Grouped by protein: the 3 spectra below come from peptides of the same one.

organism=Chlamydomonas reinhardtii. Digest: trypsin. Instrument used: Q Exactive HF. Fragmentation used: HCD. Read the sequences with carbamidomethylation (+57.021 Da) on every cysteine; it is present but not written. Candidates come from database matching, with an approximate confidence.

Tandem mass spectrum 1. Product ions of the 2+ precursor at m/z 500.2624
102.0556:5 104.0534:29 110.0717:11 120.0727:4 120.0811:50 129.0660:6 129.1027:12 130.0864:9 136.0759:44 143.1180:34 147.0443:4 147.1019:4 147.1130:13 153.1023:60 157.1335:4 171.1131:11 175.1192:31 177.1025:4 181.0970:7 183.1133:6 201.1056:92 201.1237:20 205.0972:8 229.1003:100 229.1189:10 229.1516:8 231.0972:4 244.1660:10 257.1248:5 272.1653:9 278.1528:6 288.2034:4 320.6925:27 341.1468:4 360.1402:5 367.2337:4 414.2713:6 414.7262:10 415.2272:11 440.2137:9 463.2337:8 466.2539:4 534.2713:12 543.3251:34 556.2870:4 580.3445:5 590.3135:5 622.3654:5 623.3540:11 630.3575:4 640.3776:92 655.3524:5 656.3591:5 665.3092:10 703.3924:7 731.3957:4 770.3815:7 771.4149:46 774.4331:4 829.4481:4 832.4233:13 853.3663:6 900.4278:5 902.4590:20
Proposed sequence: PMMPPGTIR, 0.99
Ions assigned: immonium M 104.0534, y1 175.1192, a2 201.1056, b2 229.1003, y5^2 272.1653, y2 288.2034, y6^2 320.6925, b3 360.1402, y5 543.3251, y6-H2O 622.3654, y6-NH3 623.3540, y6 640.3776, y7 771.4149, y8 902.4590

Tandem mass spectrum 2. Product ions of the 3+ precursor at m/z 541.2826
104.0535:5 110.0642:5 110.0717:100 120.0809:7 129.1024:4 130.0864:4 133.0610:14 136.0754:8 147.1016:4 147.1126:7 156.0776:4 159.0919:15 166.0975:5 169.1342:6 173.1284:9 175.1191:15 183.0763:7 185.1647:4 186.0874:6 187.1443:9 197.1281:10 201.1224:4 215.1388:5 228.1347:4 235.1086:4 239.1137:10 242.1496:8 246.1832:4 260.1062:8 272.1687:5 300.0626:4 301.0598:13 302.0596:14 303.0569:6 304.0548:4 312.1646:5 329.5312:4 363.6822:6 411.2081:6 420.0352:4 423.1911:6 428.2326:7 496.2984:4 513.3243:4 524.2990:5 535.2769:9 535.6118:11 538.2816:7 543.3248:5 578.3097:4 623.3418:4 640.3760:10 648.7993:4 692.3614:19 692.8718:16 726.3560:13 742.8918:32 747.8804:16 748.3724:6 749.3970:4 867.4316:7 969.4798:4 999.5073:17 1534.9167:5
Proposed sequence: HTVERPMMPPGTIR, 0.99
Ions assigned: immonium M 104.0535, immonium H 110.0717, int. TV-CO 173.1284, y1 175.1191, int. TI-CO 187.1443, int. TI-H2O 197.1281, int. TV 201.1224, int. TI 215.1388, b2 239.1137, y5^2 272.1687, b5^2 312.1646, prec-H2O^3 535.2769, prec-NH3^3 535.6118, y5 543.3248, y10^2 578.3097, y6-NH3 623.3418, y6 640.3760, y12^2 692.3614, y13^2 742.8918, y9 999.5073

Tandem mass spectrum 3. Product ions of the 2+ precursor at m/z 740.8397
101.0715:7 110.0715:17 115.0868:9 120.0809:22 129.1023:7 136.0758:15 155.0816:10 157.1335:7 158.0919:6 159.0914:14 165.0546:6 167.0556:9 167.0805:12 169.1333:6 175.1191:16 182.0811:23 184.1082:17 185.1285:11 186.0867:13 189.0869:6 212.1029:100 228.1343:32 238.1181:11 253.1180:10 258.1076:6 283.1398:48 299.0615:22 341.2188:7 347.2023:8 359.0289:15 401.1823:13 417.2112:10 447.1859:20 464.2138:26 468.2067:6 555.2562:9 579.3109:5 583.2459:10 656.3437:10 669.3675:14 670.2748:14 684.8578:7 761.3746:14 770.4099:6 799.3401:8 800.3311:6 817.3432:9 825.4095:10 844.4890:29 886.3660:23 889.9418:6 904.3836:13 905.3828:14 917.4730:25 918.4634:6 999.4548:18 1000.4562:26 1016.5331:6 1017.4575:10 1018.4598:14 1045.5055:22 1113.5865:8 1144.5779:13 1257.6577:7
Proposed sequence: SEQTHSFSLPNAY, 0.99
Ions assigned: immonium Q 101.0715, immonium H 110.0715, immonium F 120.0809, immonium Y 136.0758, y1 182.0811, a2 189.0869, y2 253.1180, int. PNA 283.1398, y4-NH3 447.1859, y4 464.2138, b5 583.2459, b6 670.2748, b7-H2O 799.3401, b7-NH3 800.3311, b7 817.3432, b8-H2O 886.3660, b8 904.3836, b8 isotope 905.3828, b9-H2O 999.4548, b9 1017.4575, y9-NH3 1018.4598

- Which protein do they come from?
  Uncharacterized protein (CHLRE_03g200700v5, A0A2K3DZF0).

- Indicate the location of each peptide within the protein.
  SEQTHSFSLPNAY (51-63), HTVERPMMPPGTIR (87-100), PMMPPGTIR (92-100).

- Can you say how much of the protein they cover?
  In residues: 27 of 214, or 13%.